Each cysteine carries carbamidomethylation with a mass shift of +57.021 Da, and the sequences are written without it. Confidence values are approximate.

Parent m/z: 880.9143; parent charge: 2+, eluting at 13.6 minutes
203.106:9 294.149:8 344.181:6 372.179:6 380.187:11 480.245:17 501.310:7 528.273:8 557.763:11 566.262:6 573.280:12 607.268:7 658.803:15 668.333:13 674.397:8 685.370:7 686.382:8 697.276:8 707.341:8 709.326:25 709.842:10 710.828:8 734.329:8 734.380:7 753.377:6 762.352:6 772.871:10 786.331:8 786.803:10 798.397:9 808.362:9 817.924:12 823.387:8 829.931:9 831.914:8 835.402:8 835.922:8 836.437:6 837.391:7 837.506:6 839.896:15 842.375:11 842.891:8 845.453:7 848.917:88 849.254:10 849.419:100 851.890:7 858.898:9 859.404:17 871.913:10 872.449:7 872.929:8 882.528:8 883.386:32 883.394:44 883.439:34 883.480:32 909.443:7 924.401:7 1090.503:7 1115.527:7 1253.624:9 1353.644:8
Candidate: TELTTTM[Oxidation]TEKESVM[Oxidation]K (confidence 90%)
Mods: oxidation on M7 and oxidation on M14 | Molecular formula: C71H125N17O30S2 | Theoretical neutral mass: 1759.8220 Da | Precursor error: -4.5 ppm | Neutral mass: 1759.814 Da
Fragment ions: 849.419 = y7-NH3, 848.917 = p-CH4SO^2, 709.326 = y12^2, 480.245 = y4, 658.803 = y11^2, 557.763 = y9^2, 871.913 = p-H2O^2, 203.106 = a2, 294.149 = y2, 1353.644 = y12-CH4SO, 528.273 = b5-H2O, 344.181 = b3

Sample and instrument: The sample was obtained from Flavobacterium sp. F52. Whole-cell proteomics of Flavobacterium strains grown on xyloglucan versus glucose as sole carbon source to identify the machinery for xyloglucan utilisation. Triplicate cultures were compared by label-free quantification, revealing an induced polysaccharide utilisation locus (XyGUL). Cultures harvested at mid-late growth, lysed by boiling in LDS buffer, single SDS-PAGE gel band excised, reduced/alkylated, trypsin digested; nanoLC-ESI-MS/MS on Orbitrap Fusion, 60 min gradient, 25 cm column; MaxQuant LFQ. Sample conditions: strain: DSM2064 (UW101); material: whole cells; medium: minimal A medium with glucose. Digested with trypsin. The experiment used Orbitrap Fusion as its mass spectrometer.